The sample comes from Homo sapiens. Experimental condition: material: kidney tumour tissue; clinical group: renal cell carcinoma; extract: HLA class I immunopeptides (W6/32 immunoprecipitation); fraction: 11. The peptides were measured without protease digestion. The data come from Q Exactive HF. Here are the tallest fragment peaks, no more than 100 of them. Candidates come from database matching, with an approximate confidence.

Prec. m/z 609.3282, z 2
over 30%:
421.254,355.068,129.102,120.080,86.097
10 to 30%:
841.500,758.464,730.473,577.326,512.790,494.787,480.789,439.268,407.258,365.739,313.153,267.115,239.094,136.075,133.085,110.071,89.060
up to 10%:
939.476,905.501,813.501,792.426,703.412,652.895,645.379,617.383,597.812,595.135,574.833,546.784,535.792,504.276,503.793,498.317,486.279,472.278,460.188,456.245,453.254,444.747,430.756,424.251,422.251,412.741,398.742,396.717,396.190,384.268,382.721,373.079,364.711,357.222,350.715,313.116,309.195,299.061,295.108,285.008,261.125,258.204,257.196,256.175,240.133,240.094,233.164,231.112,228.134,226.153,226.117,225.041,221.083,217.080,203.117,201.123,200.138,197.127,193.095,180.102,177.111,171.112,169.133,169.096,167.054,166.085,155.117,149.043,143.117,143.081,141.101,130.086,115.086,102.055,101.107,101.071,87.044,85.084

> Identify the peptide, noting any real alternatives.
1. RVKNFLM[Oxidation]FF - 0.99

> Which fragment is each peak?
166.085: y1 | 313.153: y2 | 460.188: y3 | 256.175: b2 | 384.268: b3 | 498.317: b4 | 645.379: b5 | 758.464: b6 | 905.501: b7 | 453.254: b7^2 | 396.190: y3-64 | 841.500: b7-64 | 617.383: a5 | 730.473: a6 | 577.326: precursor-64^2 | 86.097: Imm-L/I | 101.107: Imm-K | 120.080: Imm-F

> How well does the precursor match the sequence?
The theoretical value, m/z 609.3286, yields a relative error of -0.7 ppm.

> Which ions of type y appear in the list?
y1, y2 and y3.

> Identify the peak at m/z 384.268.
m/z 384.268 is due to b3, that is, the first 3 residues (RVK), charge 1+.

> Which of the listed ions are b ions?
b2, b3, b4, b5, b6 and b7.